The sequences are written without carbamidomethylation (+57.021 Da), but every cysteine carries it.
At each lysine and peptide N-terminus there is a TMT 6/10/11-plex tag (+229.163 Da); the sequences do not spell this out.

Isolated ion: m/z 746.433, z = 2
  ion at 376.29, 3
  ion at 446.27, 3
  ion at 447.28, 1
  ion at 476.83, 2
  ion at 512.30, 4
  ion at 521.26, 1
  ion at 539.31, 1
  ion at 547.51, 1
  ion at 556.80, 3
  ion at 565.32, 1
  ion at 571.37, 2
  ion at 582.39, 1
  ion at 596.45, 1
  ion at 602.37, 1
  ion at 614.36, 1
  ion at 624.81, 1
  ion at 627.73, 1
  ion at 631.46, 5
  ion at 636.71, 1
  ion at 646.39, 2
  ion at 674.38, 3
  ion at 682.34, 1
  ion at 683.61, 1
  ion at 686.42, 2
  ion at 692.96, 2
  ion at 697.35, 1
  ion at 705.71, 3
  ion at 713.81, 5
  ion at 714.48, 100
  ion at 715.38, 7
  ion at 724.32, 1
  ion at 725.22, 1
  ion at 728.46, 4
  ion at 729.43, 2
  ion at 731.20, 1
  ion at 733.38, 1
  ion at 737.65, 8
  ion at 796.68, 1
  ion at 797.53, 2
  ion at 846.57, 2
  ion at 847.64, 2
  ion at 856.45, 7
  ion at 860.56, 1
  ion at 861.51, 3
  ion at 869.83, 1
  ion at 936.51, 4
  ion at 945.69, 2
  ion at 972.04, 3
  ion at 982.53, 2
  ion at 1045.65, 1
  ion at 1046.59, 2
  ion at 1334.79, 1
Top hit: GM[+15.9949]IVTNPGTK
Confidence: medium, 65%
Next best: n/a
Measured neutral mass: 1490.851 Da
Annotated peaks:
  ion at 376.29, 3 y1
  ion at 446.27, 3 none
  ion at 447.28, 1 none
  ion at 476.83, 2 none
  ion at 512.30, 4 none
  ion at 521.26, 1 none
  ion at 539.31, 1 none
  ion at 547.51, 1 none
  ion at 556.80, 3 none
  ion at 565.32, 1 none
  ion at 571.37, 2 none
  ion at 582.39, 1 none
  ion at 596.45, 1 none
  ion at 602.37, 1 none
  ion at 614.36, 1 none
  ion at 624.81, 1 none
  ion at 627.73, 1 none
  ion at 631.46, 5 y4
  ion at 636.71, 1 none
  ion at 646.39, 2 none
  ion at 674.38, 3 none
  ion at 682.34, 1 none
  ion at 683.61, 1 none
  ion at 686.42, 2 none
  ion at 692.96, 2 none
  ion at 697.35, 1 none
  ion at 705.71, 3 none
  ion at 713.81, 5 none
  ion at 714.48, 100 none
  ion at 715.38, 7 none
  ion at 724.32, 1 none
  ion at 725.22, 1 none
  ion at 728.46, 4 y5-NH3
  ion at 729.43, 2 none
  ion at 731.20, 1 none
  ion at 733.38, 1 none
  ion at 737.65, 8 precursor-H2O^2
  ion at 796.68, 1 none
  ion at 797.53, 2 none
  ion at 846.57, 2 y6
  ion at 847.64, 2 none
  ion at 856.45, 7 none
  ion at 860.56, 1 none
  ion at 861.51, 3 b6
  ion at 869.83, 1 none
  ion at 936.51, 4 none
  ion at 945.69, 2 none
  ion at 972.04, 3 none
  ion at 982.53, 2 none
  ion at 1045.65, 1 none
  ion at 1046.59, 2 none
  ion at 1334.79, 1 none

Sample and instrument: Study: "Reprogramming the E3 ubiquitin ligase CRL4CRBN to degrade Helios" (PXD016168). Sample organism: Homo sapiens. The proteins were cleaved with trypsin. The spectra come from Orbitrap Fusion Lumos, and fragmentation was by CID. MS2 resolution: low (0.5 m/z tolerance).